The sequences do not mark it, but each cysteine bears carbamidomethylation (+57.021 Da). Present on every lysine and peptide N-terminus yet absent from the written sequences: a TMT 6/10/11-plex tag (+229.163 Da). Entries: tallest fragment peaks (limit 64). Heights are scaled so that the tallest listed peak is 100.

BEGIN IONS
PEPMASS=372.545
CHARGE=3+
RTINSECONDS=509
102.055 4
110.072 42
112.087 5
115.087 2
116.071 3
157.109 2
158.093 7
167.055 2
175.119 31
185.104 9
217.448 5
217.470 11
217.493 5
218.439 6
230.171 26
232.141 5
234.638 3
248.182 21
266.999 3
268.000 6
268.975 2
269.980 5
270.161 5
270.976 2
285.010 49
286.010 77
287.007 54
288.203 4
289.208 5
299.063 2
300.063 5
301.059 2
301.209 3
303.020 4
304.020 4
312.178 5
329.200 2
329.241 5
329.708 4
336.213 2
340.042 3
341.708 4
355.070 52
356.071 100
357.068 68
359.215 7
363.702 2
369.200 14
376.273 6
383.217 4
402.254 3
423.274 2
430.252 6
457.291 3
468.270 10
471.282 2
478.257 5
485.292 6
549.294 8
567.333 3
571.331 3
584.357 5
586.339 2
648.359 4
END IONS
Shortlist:
1) M[Oxidation]TAVVHGR	99%
Formula: C44[13C]4H83N14[15N]O13S
Calculated monoisotopic mass: 1114.6120 Da
Bond coverage: 6 of 7
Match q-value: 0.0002
Protein match: Rieske domain-containing protein (Rfesd, A6I4F6)
Location: 29-36
Measured neutral mass: 1114.613 Da
Order taken from the database: M1-T2
Interpreted peaks:
imm. H	110.07
imm. R-NH3	112.09
y1-H2O	157.11
y1-NH3	158.09
y1	175.12
y3^2+	185.10
cleaved tag	230.17
y2	232.14
y4^2+	234.64
y3	369.20
y4	468.27
b2	478.26
b3-CH4SO	485.29
b3	549.29
y5	567.33
b4	648.36

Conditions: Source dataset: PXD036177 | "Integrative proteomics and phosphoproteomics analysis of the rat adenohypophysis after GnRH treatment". The biological source of the sample is Rattus norvegicus. Recorded for this sample: material: adenohypophysis; multiplexed conditions: negative control and GnRH (gonadorelin) treated. The digesting enzyme was trypsin. Acquisition details: instrument Q Exactive HF, fragmentation HCD.